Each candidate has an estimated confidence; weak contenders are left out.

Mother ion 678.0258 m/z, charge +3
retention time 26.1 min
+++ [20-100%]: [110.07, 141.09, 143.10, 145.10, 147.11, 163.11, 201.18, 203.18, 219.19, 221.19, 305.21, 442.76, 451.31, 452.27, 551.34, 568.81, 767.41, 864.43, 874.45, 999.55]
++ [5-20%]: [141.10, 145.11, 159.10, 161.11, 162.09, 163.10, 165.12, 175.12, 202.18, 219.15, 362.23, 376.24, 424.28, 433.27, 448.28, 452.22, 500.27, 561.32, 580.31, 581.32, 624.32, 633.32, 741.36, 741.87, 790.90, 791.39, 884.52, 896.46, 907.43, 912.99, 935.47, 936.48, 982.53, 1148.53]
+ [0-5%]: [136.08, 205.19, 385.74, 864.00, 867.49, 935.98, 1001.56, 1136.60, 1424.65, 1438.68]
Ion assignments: 451.31 = y1; 385.74 = y3^2; 884.52 = y4; 442.76 = y4^2; 999.55 = y5; 500.27 = y5^2; 1136.60 = y6; 568.81 = y6^2; 633.32 = y7^2; 741.36 = y9^2; 790.90 = y10^2; 452.27 = b1; 551.34 = b2; 767.41 = b4; 896.46 = b5; 1148.53 = b7; 867.49 = y4-NH3; 982.53 = y5-NH3; 624.32 = y7-H2O^2; 424.28 = a1; 110.07 = immonium H; 136.08 = immonium Y
First choice: [iTRAQ8plex]-FVTDEHN[Deamidated]NYRK[iTRAQ8plex] - almost certain, 99%
PTMs: an iTRAQ 8-plex tag on the N-terminus, deamidation on N7 and an iTRAQ 8-plex tag on K11 | Elemental formula: C76[13C]14H138N24[15N]2O27 | Monoisotopic mass: 2031.0635 Da | Precursor error: -3.9 ppm | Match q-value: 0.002 | From protein: GLIPR1-like protein 1 (GLIPR1L1, A0A0V1ECP8) | Position in protein: 191-201 | Protein's organism: Trichinella pseudospiralis | Observed mass: 2031.056 Da | Stretches of unproven order: T3-D4, Y9-R10

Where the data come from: Sample species: Trichinella pseudospiralis. The sample: material: excretory-secretory products of muscle larvae; time: muscle larva stage; isolates mixed: USA, Australia, Russia (2 channels each). The proteins had been digested by trypsin. Instrument: Q Exactive.